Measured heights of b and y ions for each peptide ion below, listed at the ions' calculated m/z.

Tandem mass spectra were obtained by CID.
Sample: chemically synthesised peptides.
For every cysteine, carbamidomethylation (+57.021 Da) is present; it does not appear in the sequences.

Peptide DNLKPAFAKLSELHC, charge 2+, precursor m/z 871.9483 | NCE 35
316.107 41 [y_2+]
343.161 54 [b_3+]
429.191 29 [y_3+]
429.229 29 [b_8++]
471.256 9 [b_4+]
479.245 1 [y_8++]
493.277 1 [b_9++]
552.779 4 [y_9++]
558.234 14 [y_4+]
568.309 10 [b_5+]
588.298 2 [y_10++]
593.335 3 [b_11++]
636.824 37 [y_11++]
639.346 10 [b_6+]
645.266 50 [y_5+]
700.871 104 [y_12++]
714.398 7 [b_13++]
757.413 46 [y_13++]
758.350 52 [y_6+]
782.928 359 [b_14++]
786.414 23 [b_7+]
814.435 264 [y_14++]
857.452 24 [b_8+]
886.445 45 [y_7+]
957.482 130 [y_8+]
985.547 31 [b_9+]
1098.631 30 [b_10+]
1104.551 50 [y_9+]
1175.588 26 [y_10+]
1185.663 20 [b_11+]
1272.641 1000 [y_11+]
1314.705 56 [b_12+]
1400.735 24 [y_12+]
1427.789 94 [b_13+]
1513.820 1 [y_13+]
1564.848 5 [b_14+]

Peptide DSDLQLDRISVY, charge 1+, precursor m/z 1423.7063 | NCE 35
431.177 3 [b_4+]
481.266 3 [y_4+]
559.236 8 [b_5+]
637.367 337 [y_5+]
672.320 13 [b_6+]
752.394 17 [y_6+]
787.347 5 [b_7+]
865.478 15 [y_7+]
943.448 85 [b_8+]
993.536 21 [y_8+]
1056.532 19 [b_9+]
1106.620 1000 [y_9+]
1143.564 34 [b_10+]
1221.647 52 [y_10+]
1242.632 121 [b_11+]
1308.679 800 [y_11+]

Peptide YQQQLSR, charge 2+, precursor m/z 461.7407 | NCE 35
175.119 32 [y_1+]
252.150 2 [y_4++]
262.151 143 [y_2+]
292.129 431 [b_2+]
316.180 14 [y_5++]
375.235 99 [y_3+]
380.209 64 [y_6++]
420.188 55 [b_3+]
503.294 171 [y_4+]
548.246 41 [b_4+]
631.352 1000 [y_5+]
661.330 62 [b_5+]
748.362 24 [b_6+]
759.411 21 [y_6+]

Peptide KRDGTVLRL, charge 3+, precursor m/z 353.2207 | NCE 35
132.102 17 [y_1+]
143.105 5 [b_2++]
144.605 1 [y_2++]
200.619 54 [b_3++]
201.147 78 [y_3++]
229.130 8 [b_4++]
250.681 142 [y_4++]
279.653 30 [b_5++]
285.203 30 [b_2+]
288.203 209 [y_2+]
301.205 20 [y_5++]
329.188 49 [b_6++]
329.716 34 [y_6++]
385.730 13 [b_7++]
387.229 12 [y_7++]
400.230 59 [b_3+]
401.287 1000 [y_3+]
457.252 29 [b_4+]
463.780 39 [b_8++]
465.280 148 [y_8++]
500.355 299 [y_4+]
558.299 8 [b_5+]
601.403 13 [y_5+]
657.368 2 [b_6+]
658.425 58 [y_6+]
770.452 1 [b_7+]
773.452 2 [y_7+]

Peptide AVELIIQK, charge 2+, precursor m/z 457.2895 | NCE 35
147.113 34 [y_1+]
171.113 290 [b_2+]
251.173 1 [y_4++]
275.171 60 [y_2+]
300.155 100 [b_3+]
372.237 81 [y_6++]
388.255 156 [y_3+]
413.239 114 [b_4+]
421.771 20 [y_7++]
501.340 143 [y_4+]
526.324 153 [b_5+]
614.424 279 [y_5+]
639.408 92 [b_6+]
743.466 1000 [y_6+]
767.466 104 [b_7+]
842.535 3 [y_7+]

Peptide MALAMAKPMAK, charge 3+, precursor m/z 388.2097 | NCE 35
147.113 28 [y_1+]
175.099 95 [y_3++]
203.085 93 [b_2+]
218.150 2 [y_2+]
223.625 9 [y_4++]
287.673 3 [y_5++]
316.169 24 [b_3+]
323.191 10 [y_6++]
359.193 57 [b_7++]
388.712 1 [y_7++]
407.719 1 [b_8++]
424.230 135 [y_8++]
446.243 44 [y_4+]
473.240 302 [b_9++]
480.772 576 [y_9++]
516.291 1000 [y_10++]
518.247 16 [b_5+]
574.338 5 [y_5+]
589.284 15 [b_6+]
645.375 12 [y_6+]
717.379 1 [b_7+]
776.416 8 [y_7+]
814.431 3 [b_8+]
847.453 3 [y_8+]
945.472 2 [b_9+]

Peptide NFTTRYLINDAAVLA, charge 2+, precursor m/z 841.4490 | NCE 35
262.119 1 [b_2+]
302.207 9 [y_3+]
363.166 1 [b_3+]
373.245 8 [y_4+]
444.282 6 [y_5+]
464.214 1 [b_4+]
505.277 1 [b_8++]
559.309 3 [y_6+]
562.298 5 [b_9++]
620.315 23 [b_5+]
655.330 55 [b_11++]
660.370 6 [y_12++]
673.352 52 [y_7+]
690.849 492 [b_12++]
740.383 1000 [b_13++]
783.378 71 [b_6+]
784.428 35 [y_14++]
786.436 29 [y_8+]
796.925 343 [b_14++]
896.462 53 [b_7+]
899.520 4 [y_9+]
1009.547 80 [b_8+]
1062.583 4 [y_10+]
1123.589 25 [b_9+]
1218.684 6 [y_11+]
1238.616 13 [b_10+]
1309.654 29 [b_11+]
1319.732 1 [y_12+]
1380.691 61 [b_12+]
1420.779 3 [y_13+]
1479.759 31 [b_13+]

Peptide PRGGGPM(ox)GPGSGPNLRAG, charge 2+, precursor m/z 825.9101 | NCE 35
254.161 149 [b_2+]
303.178 83 [y_3+]
311.183 53 [b_3+]
368.204 41 [b_4+]
412.198 29 [b_9++]
414.720 17 [y_9++]
416.262 97 [y_4+]
425.226 111 [b_5+]
440.708 7 [b_10++]
463.246 20 [y_10++]
484.224 33 [b_11++]
491.757 44 [y_11++]
522.278 49 [b_6+]
530.305 50 [y_5+]
561.261 54 [b_13++]
565.275 40 [y_12++]
613.801 98 [y_13++]
618.283 74 [b_14++]
627.357 240 [y_6+]
642.312 190 [y_14++]
669.314 196 [b_7+]
674.825 98 [b_15++]
684.379 491 [y_7+]
699.333 259 [y_16++]
726.335 239 [b_8+]
752.875 1000 [b_16++]
771.411 315 [y_8+]
777.384 804 [y_17++]
788.394 428 [b_17++]
828.432 4 [y_9+]
880.409 20 [b_10+]
925.485 391 [y_10+]
967.441 106 [b_11+]
982.506 514 [y_11+]
1024.463 121 [b_12+]
1121.516 27 [b_13+]
1129.542 66 [y_12+]
1226.595 90 [y_13+]
1235.559 55 [b_14+]
1283.616 25 [y_14+]
1340.638 112 [y_15+]
1348.643 60 [b_15+]
1397.659 542 [y_16+]
1504.744 7 [b_16+]
1553.760 5 [y_17+]